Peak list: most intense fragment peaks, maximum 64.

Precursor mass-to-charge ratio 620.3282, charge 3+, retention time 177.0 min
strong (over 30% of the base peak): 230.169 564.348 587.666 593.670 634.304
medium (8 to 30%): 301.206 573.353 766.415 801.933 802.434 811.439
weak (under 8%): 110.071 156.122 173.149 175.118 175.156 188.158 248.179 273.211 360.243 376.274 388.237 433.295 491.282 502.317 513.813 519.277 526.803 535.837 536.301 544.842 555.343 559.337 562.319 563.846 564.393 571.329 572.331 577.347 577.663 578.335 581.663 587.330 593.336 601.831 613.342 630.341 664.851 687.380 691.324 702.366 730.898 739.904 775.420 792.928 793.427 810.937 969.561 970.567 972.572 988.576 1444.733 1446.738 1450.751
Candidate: [+229.1629]-ASMDGPGK[+229.1629]GS[+79.9663]GK[+229.1629]
Reliability: 0.99
Other candidates: none found
PTMs: a TMT 6/10/11-plex tag on the N-terminus, a TMT 6/10/11-plex tag on K8, phosphorylation on S10 and a TMT 6/10/11-plex tag on K12; Molecular formula: C67[13C]12H135N17[15N]3O26PS; Theoretical neutral mass: 1857.9628 Da; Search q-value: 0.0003; From protein: PAS domain-containing protein (CHLRE_17g708000v5, A0A2K3CPE2); Taxon: Chlamydomonas reinhardtii; Neutral mass: 1857.963 Da; Order not fixed by the main ion series: G7-K8
Marked peaks:
m/z 230.169: tag ion
m/z 273.211: a1
m/z 301.206: b1
m/z 360.243: a2
m/z 376.274: y1
m/z 388.237: b2
m/z 433.295: y2
m/z 491.282: a3
m/z 502.317: y3-98
m/z 519.277: b3
m/z 535.837: y7-98^2
m/z 536.301: y6^2
m/z 559.337: y4-98
m/z 564.348: y8-98^2
m/z 587.666: prec-98^3
m/z 601.831: b8^2
m/z 613.342: y8^2
m/z 630.341: b9^2
m/z 634.304: b4
m/z 664.851: b10-98^2
m/z 687.380: y10-98^2
m/z 691.324: b5
m/z 730.898: y11-98^2

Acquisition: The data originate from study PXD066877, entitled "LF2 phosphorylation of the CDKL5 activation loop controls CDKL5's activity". The specimen is from Chlamydomonas reinhardtii. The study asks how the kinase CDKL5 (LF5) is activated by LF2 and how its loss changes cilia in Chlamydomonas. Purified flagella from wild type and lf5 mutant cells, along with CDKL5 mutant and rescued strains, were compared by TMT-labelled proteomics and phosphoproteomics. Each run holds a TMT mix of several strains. Experimental condition: method: TMT 6-plex, Q Exactive Plus. Digestion was done with trypsin. Acquired with HCD fragmentation.